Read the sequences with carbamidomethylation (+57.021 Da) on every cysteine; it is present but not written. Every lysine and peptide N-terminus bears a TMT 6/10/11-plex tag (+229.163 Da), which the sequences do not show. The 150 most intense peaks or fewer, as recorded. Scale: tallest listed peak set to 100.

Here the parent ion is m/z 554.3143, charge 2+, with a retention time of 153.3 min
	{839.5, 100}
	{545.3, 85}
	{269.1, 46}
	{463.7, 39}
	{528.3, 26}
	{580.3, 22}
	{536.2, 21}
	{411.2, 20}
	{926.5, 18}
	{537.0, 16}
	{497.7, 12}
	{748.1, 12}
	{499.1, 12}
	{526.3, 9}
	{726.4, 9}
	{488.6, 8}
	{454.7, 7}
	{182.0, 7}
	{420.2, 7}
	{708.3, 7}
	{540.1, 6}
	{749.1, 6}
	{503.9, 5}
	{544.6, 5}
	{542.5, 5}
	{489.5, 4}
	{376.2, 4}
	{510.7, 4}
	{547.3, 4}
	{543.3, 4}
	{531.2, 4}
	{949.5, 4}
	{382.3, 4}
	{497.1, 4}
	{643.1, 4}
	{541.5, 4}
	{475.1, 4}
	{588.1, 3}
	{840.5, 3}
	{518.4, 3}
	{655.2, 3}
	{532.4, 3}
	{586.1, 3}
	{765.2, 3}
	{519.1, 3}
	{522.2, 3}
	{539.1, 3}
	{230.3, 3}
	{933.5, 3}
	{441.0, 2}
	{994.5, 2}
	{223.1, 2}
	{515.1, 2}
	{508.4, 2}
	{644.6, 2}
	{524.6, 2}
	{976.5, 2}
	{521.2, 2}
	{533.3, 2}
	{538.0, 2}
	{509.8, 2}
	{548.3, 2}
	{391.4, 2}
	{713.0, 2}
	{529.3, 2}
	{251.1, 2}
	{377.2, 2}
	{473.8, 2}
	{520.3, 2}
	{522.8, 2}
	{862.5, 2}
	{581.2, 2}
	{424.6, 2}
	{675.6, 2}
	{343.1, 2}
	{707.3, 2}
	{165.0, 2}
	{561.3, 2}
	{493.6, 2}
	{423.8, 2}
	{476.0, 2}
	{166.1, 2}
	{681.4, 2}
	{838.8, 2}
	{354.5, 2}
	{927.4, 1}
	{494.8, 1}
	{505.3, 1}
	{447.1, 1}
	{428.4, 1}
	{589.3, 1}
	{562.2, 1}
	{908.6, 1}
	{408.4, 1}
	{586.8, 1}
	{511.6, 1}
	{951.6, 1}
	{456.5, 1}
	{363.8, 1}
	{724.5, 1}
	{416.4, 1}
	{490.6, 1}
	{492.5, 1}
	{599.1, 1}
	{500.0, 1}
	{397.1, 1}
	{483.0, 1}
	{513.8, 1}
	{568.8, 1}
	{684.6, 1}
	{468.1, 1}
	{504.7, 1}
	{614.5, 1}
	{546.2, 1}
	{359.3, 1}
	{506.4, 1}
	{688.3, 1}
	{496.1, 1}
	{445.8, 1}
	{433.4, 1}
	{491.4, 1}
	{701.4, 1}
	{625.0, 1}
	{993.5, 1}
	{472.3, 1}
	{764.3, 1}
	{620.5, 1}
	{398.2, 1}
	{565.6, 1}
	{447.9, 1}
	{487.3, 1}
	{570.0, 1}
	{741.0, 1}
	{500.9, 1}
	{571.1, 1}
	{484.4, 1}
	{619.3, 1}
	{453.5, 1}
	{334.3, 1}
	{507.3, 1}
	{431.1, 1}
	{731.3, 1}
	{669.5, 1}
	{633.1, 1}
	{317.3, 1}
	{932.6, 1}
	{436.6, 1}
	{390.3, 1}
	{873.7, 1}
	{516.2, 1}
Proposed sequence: IGQPTISY (0.99)
Mods: only the fixed ones; Calculated monoisotopic mass: 1106.6175 Da; Error: -3.1 ppm; Bonds covered: 5 of 7; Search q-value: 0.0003; From protein: Large ribosomal subunit protein uL11m (Mrpl11, Q5XIE3); Organism: Rattus norvegicus; Cleavage: one end was not made by the enzyme; Order not shown by the fragments: I1-G2, P4-T5
Fragment annotation: 182.0 y1; 269.1 y2; 580.3 y5; 708.3 y6; 528.3 b3; 726.4 b5; 839.5 b6; 926.5 b7; 545.3 parent-H2O²⁺; 529.3 b3 iso1; 581.2 y5 iso1; 840.5 b6 iso1; 927.4 b7 iso1

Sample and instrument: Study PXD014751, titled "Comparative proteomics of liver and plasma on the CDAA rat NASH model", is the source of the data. The sample derives from Rattus norvegicus. Recorded for this sample: strain: Han Wistar (RjHan:WI); time: 12 weeks on diet; diet: CDAA and CSAA animals mixed in one TMT plex. enzyme=trypsin. Instrument = Orbitrap Fusion Lumos; fragmentation = CID. The fragment scans are low resolution (about ±0.5 m/z).